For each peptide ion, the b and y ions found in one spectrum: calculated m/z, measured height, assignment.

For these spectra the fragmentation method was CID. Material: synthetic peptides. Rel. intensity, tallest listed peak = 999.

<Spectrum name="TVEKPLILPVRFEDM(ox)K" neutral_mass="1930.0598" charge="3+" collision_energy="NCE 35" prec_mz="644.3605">
<mass>201.123 294.148 330.166 409.175 519.258 575.800 632.342 668.398 697.432 737.410 761.953 781.482 801.458 819.467 841.387 865.979 892.984 894.566 1037.508 1150.593</mass>
<RelativeIntensity>20 170 20 20 40 30 50 10 10 619 40 50 130 999 10 310 30 30 70 20</RelativeIntensity>
<label>"b2" "y2" "b3" "y3" "y8^2" "y9^2" "y10^2" "b6" "b12^2" "y12^2" "b13^2" "b7" "y13^2" "b14^2" "y6" "y14^2" "b15^2" "b8" "y8" "y9"</label>
</Spectrum>

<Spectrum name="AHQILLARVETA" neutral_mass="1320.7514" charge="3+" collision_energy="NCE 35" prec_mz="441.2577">
<mass>191.103 209.103 282.169 320.145 323.680 338.711 374.229 380.222 419.214 450.246 452.280 501.814 557.335 563.330 566.335 575.315 616.859 646.352 676.414 759.436</mass>
<RelativeIntensity>150 20 80 20 20 140 40 90 90 80 120 100 30 100 999 40 719 90 20 90</RelativeIntensity>
<label>"y2" "b2" "b5^2" "y3" "y6^2" "b6^2" "b7^2" "y7^2" "y4" "b4" "b8^2" "b9^2" "y10^2" "b5" "b10^2" "y5" "b11^2" "y6" "b6" "y7"</label>
</Spectrum>

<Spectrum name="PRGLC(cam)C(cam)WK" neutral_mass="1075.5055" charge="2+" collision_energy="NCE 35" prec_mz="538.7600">
<mass>212.637 254.161 292.652 311.183 327.130 333.192 372.668 412.183 424.267 465.707 490.234 493.223 584.297 653.253 744.328 766.337 823.359 930.407 979.460</mass>
<RelativeIntensity>20 200 20 30 20 270 80 10 190 170 140 999 290 869 420 30 509 869 10</RelativeIntensity>
<label>"b4^2" "b2" "b5^2" "b3" "y4^2" "y2" "b6^2" "y6^2" "b4" "b7^2" "y7^2" "y3" "b5" "y4" "b6" "y5" "y6" "b7" "y7"</label>
</Spectrum>

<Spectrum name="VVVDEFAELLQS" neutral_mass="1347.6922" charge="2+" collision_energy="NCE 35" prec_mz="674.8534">
<mass>199.144 234.108 298.213 347.193 413.239 460.277 542.282 589.319 660.356 689.350 760.388 807.425 889.430 936.467 1002.514 1051.494 1115.598 1150.563 1243.657</mass>
<RelativeIntensity>43 213 64 170 43 425 276 340 276 255 383 234 956 43 999 128 680 85 43</RelativeIntensity>
<label>"b2" "y2" "b3" "y3" "b4" "y4" "b5" "y5" "y6" "b6" "b7" "y7" "b8" "y8" "b9" "y9" "b10" "y10" "b11"</label>
</Spectrum>

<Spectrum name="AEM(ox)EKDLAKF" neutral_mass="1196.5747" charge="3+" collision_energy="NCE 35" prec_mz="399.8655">
<mass>166.086 201.087 239.655 294.181 297.168 303.134 348.122 361.216 365.218 417.189 425.737 452.708 477.165 478.302 499.255 516.755 563.776 593.329 605.260 720.287 721.424 833.371 904.408</mass>
<RelativeIntensity>90 270 40 110 30 40 20 190 240 160 100 10 50 130 999 70 450 90 30 40 20 10 30</RelativeIntensity>
<label>"y1" "b2" "y4^2" "y2" "y5^2" "b5^2" "b3" "y6^2" "y3" "b7^2" "y7^2" "b8^2" "b4" "y4" "y8^2" "b9^2" "y9^2" "y5" "b5" "b6" "y6" "b7" "b8"</label>
</Spectrum>